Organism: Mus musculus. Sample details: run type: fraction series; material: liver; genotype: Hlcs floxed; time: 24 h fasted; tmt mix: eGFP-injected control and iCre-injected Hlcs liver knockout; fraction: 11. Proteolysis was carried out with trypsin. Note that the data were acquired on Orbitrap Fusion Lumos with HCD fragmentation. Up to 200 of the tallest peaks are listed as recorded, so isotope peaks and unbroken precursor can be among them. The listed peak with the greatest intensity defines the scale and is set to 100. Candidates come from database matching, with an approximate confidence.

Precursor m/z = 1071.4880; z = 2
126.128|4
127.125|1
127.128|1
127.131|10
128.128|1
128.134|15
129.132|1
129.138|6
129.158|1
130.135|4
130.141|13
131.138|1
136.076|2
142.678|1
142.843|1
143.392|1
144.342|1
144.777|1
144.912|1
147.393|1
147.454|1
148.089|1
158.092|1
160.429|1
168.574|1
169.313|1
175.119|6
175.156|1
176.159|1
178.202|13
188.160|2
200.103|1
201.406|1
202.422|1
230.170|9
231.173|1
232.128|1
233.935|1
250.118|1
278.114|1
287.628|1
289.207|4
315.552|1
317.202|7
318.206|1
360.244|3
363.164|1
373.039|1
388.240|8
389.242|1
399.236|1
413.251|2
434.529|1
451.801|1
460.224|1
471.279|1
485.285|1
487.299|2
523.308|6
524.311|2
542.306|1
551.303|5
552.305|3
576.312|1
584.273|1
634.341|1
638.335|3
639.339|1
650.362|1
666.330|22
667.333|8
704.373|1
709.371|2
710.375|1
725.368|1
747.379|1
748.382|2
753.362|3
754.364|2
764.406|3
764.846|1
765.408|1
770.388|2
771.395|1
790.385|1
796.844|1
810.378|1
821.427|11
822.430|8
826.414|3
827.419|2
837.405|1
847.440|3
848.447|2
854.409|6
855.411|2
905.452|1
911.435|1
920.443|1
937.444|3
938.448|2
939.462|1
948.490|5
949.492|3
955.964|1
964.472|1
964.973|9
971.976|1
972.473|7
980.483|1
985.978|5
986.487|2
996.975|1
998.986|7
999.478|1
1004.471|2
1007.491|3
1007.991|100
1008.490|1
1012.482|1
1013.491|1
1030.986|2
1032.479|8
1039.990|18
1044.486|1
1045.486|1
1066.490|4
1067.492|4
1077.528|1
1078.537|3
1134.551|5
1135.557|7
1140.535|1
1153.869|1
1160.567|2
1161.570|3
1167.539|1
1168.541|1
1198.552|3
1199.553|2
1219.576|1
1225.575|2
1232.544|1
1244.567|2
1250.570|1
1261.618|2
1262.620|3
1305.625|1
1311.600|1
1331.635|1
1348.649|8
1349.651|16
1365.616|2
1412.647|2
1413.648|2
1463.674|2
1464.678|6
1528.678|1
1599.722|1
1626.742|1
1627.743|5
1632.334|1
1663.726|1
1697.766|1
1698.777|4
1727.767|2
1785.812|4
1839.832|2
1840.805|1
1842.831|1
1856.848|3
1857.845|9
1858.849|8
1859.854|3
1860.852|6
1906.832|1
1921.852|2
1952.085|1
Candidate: [TMT6plex]-SAYDSTM[Oxidation]ETM[Oxidation]NYAQIR - 99%
Modifications: a TMT 6/10/11-plex tag on the N-terminus, oxidation on M7 and oxidation on M10; Molecular formula: C86[13C]4H141N22[15N]O33S2; Calculated mass: 2140.9608 Da; Precursor error: +0.3 ppm; Backbone bonds with an ion: 12 of 15; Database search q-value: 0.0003; Observed mass: 2140.961 Da
What each peak is:
* 126.128 = reporter
* 127.125 = reporter
* 127.128 = reporter
* 127.131 = reporter
* 128.128 = reporter
* 128.134 = reporter
* 129.132 = reporter
* 129.138 = reporter
* 130.135 = reporter
* 130.141 = reporter
* 131.138 = reporter
* 136.076 = immonium Y
* 158.092 = y1-NH3
* 175.119 = y1
* 230.170 = cleaved tag
* 231.173 = cleaved tag M+1
* 289.207 = a1
* 317.202 = b1
* 318.206 = b1 M+1
* 360.244 = a2
* 388.240 = b2
* 389.242 = b2 M+1
* 399.236 = y3-NH3
* 487.299 = y4
* 523.308 = a3
* 524.311 = a3 M+1
* 551.303 = b3
* 552.305 = b3 M+1
* 638.335 = a4
* 639.339 = a4 M+1
* 650.362 = y5
* 666.330 = b4
* 667.333 = b4 M+1
* 725.368 = a5
* 747.379 = y6-NH3
* 753.362 = b5
* 754.364 = b5 M+1
* 764.406 = y6
* 765.408 = y6 M+1
* 826.414 = a6
* 827.419 = a6 M+1
* 847.440 = y7-CH4SO
* 848.447 = y7-CH4SO M+1
* 854.409 = b6
* 855.411 = b6 M+1
* 911.435 = y7
* 937.444 = b7-CH4SO
* 938.448 = b7-CH4SO M+1
* 948.490 = y8-CH4SO
* 949.492 = y8-CH4SO M+1
* 1012.482 = y8
* 1013.491 = y8 M+1
* 1066.490 = b8-CH4SO
* 1067.492 = b8-CH4SO M+1
* 1077.528 = y9-CH4SO
* 1167.539 = b9-CH4SO
* 1168.541 = b9-CH4SO M+1
* 1412.647 = y12-CH4SO
* 1413.648 = y12-CH4SO M+1